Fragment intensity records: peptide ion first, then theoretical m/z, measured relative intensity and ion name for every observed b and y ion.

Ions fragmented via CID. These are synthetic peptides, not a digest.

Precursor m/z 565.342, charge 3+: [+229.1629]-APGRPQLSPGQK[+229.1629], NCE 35
- 188.642 | 2 = y1^2+
- 301.207 | 20 = b1
- 306.195 | 9 = b4^2+
- 329.708 | 11 = y4^2+
- 354.721 | 1 = b5^2+
- 373.224 | 2 = y5^2+
- 376.276 | 11 = y1
- 398.260 | 1 = b2
- 418.751 | 3 = b6^2+
- 455.282 | 4 = b3
- 475.293 | 4 = b7^2+
- 504.334 | 9 = y2
- 518.809 | 12 = b8^2+
- 542.322 | 4 = y8^2+
- 561.356 | 2 = y3
- 595.846 | 6 = b10^2+
- 611.383 | 3 = b4
- 620.372 | 1 = y9^2+
- 648.883 | 2 = y10^2+
- 658.409 | 40 = y4
- 659.875 | 16 = b11^2+
- 697.409 | 100 = y11^2+
- 745.441 | 15 = y5
- 858.525 | 3 = y6
- 1036.610 | 3 = b8
- 1083.636 | 6 = y8
- 1239.737 | 1 = y9

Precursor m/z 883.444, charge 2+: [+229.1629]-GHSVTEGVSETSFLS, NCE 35
- 424.251 | 1 = b2
- 449.235 | 3 = b7^2+
- 498.769 | 4 = b8^2+
- 511.283 | 4 = b3
- 542.285 | 3 = b9^2+
- 554.282 | 9 = y5
- 606.807 | 12 = b10^2+
- 610.351 | 21 = b4
- 657.330 | 27 = b11^2+
- 683.325 | 64 = y6
- 700.846 | 13 = b12^2+
- 711.399 | 3 = b5
- 770.357 | 3 = y7
- 774.381 | 27 = b13^2+
- 830.923 | 100 = b14^2+
- 840.441 | 12 = b6
- 869.425 | 1 = y8
- 897.463 | 3 = b7
- 996.531 | 28 = b8
- 1083.563 | 3 = b9
- 1156.537 | 1 = y11
- 1212.606 | 9 = b10
- 1313.653 | 4 = b11

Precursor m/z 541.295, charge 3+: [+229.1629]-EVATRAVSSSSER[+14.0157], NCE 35
- 189.135 | 33 = y1
- 318.177 | 3 = y2
- 359.213 | 18 = b1
- 383.190 | 1 = y7^2+
- 393.737 | 46 = b5^2+
- 405.209 | 6 = y3
- 429.256 | 9 = b6^2+
- 458.281 | 15 = b2
- 478.790 | 8 = b7^2+
- 492.241 | 16 = y4
- 496.760 | 6 = y9^2+
- 522.306 | 21 = b8^2+
- 529.318 | 33 = b3
- 547.283 | 4 = y10^2+
- 565.822 | 9 = b9^2+
- 579.273 | 23 = y5
- 582.802 | 12 = y11^2+
- 609.338 | 17 = b10^2+
- 630.366 | 19 = b4
- 632.336 | 38 = y12^2+
- 652.854 | 25 = b11^2+
- 666.305 | 65 = y6
- 717.375 | 100 = b12^2+
- 765.374 | 23 = y7
- 836.411 | 35 = y8
- 956.573 | 1 = b7

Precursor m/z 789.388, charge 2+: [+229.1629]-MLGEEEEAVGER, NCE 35
- 304.162 | 3 = y2
- 361.183 | 51 = y3
- 460.251 | 7 = y4
- 474.295 | 32 = b2
- 531.316 | 71 = b3
- 660.359 | 100 = b4
- 918.444 | 78 = b6
- 1047.487 | 71 = b7
- 1104.480 | 68 = y10
- 1118.524 | 44 = b8
- 1217.592 | 93 = b9
- 1274.614 | 9 = b10
- 1403.656 | 25 = b11

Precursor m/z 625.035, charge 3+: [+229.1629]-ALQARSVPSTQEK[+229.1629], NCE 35
- 301.207 | 25 = b1
- 367.716 | 4 = y4^2+
- 376.276 | 61 = y1
- 385.248 | 46 = b5^2+
- 411.232 | 25 = y5^2+
- 414.291 | 36 = b2
- 428.764 | 29 = b6^2+
- 459.758 | 39 = y6^2+
- 478.298 | 25 = b7^2+
- 505.318 | 46 = y2
- 509.293 | 4 = y7^2+
- 526.824 | 7 = b8^2+
- 542.350 | 32 = b3
- 570.340 | 21 = b9^2+
- 613.387 | 32 = b4
- 630.859 | 7 = y9^2+
- 633.377 | 21 = y3
- 666.378 | 18 = y10^2+
- 684.893 | 25 = b11^2+
- 730.407 | 32 = y11^2+
- 734.425 | 32 = y4
- 749.415 | 39 = b12^2+
- 769.488 | 4 = b5
- 786.949 | 43 = y12^2+
- 821.457 | 39 = y5
- 856.520 | 4 = b6
- 918.509 | 100 = y6
- 955.589 | 29 = b7
- 1017.578 | 14 = y7
- 1104.610 | 14 = y8
- 1368.780 | 4 = b11

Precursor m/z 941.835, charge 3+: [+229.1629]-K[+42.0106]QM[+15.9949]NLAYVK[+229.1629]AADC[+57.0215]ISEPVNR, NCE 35
- 289.162 | 1 = y2
- 388.230 | 1 = y3
- 395.210 | 2 = b4^2+
- 400.276 | 10 = b1
- 451.752 | 6 = b5^2+
- 485.283 | 48 = y4
- 487.740 | 3 = y8^2+
- 528.334 | 7 = b2
- 614.326 | 4 = y5
- 618.336 | 2 = b8^2+
- 675.370 | 2 = b3
- 701.358 | 14 = y6
- 789.413 | 6 = b4
- 794.919 | 10 = y12^2+
- 796.965 | 20 = b9^2+
- 814.442 | 6 = y7
- 832.484 | 14 = b10^2+
- 844.454 | 16 = y13^2+
- 868.003 | 22 = b11^2+
- 902.497 | 14 = b5
- 925.985 | 100 = y14^2+
- 961.504 | 8 = y15^2+
- 973.534 | 16 = b6
- 974.472 | 95 = y8
- 1005.531 | 8 = b13^2+
- 1018.046 | 7 = y16^2+
- 1062.073 | 13 = b14^2+
- 1075.067 | 6 = y17^2+
- 1089.499 | 11 = y9
- 1105.589 | 9 = b15^2+
- 1136.597 | 4 = b7
- 1148.585 | 5 = y18^2+
- 1160.536 | 22 = y10
- 1170.111 | 59 = b16^2+
- 1212.614 | 8 = y19^2+
- 1231.574 | 18 = y11
- 1235.666 | 8 = b8
- 1268.171 | 4 = b18^2+
- 1325.193 | 10 = b19^2+
- 1588.831 | 5 = y12
- 1663.961 | 1 = b10

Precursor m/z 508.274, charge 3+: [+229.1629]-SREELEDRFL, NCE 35
- 237.155 | 9 = b2^2+
- 301.677 | 9 = b3^2+
- 366.198 | 39 = b4^2+
- 422.740 | 9 = b5^2+
- 435.271 | 39 = y3
- 473.303 | 9 = b2
- 487.261 | 48 = b6^2+
- 544.775 | 100 = b7^2+
- 550.298 | 26 = y4
- 602.346 | 9 = b3
- 679.341 | 30 = y5
- 792.425 | 17 = y6

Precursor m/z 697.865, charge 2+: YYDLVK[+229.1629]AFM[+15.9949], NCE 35
- 313.122 | 36 = y2
- 327.134 | 7 = b2
- 384.159 | 25 = y3
- 420.746 | 2 = y5^2+
- 442.161 | 23 = b3
- 477.288 | 7 = y6^2+
- 506.289 | 7 = b6^2+
- 534.802 | 13 = y7^2+
- 541.808 | 16 = b7^2+
- 555.245 | 17 = b4
- 615.342 | 75 = b8^2+
- 616.333 | 68 = y8^2+
- 654.313 | 42 = b5
- 741.417 | 100 = y4
- 840.485 | 36 = y5
- 953.569 | 9 = y6
- 1011.571 | 61 = b6
- 1068.596 | 16 = y7
- 1082.608 | 62 = b7
- 1229.677 | 34 = b8
- 1231.659 | 6 = y8